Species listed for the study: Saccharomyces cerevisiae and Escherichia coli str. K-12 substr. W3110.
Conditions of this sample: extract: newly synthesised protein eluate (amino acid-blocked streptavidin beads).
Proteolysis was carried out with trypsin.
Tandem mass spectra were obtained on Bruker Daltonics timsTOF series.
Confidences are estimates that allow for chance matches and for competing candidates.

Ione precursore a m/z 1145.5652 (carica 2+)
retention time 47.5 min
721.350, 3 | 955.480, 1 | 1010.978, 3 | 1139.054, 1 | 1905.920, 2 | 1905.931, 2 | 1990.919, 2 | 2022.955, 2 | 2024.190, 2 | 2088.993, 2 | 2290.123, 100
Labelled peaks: {"721.35": "y7", "1905.93": "y18", "1010.98": "y19²⁺", "955.48": "b9", "2290.12": "p"}
Shortlist: {"LGVDPLTC[Carbamidomethyl]VALEDSVN[Deamidated]GMIASK": "tentative, 50%"}
Neutral mass: 2289.116 Da